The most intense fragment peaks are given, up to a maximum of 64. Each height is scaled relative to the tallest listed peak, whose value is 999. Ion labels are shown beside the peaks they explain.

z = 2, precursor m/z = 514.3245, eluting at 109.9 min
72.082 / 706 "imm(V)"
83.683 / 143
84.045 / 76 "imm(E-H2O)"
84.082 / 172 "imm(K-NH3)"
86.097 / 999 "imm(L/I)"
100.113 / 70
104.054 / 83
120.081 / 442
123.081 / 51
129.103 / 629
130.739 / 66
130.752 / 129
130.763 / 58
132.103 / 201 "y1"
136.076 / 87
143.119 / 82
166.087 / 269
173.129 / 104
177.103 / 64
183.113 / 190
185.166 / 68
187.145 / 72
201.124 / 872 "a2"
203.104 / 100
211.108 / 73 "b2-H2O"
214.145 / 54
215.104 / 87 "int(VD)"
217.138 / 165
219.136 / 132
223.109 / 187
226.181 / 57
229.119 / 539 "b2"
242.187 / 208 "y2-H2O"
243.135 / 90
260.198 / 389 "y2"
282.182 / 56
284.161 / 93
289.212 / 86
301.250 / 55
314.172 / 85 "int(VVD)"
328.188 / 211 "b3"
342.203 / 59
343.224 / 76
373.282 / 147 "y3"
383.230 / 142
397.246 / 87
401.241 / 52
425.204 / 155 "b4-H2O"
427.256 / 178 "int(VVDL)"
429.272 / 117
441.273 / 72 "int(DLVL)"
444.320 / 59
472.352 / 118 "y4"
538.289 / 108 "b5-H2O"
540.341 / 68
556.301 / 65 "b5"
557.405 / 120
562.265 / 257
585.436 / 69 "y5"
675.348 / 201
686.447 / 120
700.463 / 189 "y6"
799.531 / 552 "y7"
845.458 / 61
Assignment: EVVDLVLKL
Reliability: good
Formula: C48H86N10O14
Theoretical neutral mass: 1026.6325 Da
Intensity explained: 55%
Backbone bonds with an ion: 7 of 8
Measured neutral mass: 1026.634 Da
Order not shown by the fragments: E1-V2

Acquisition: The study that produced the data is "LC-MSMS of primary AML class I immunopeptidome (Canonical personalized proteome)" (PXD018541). The material is from Homo sapiens. Experimental condition: material: xenograft tumor from NSG mouse; clinical group: acute myeloid leukemia; extract: MHC class I peptides. The peptides were analyzed without enzymatic digestion. Data were collected on Q Exactive HF.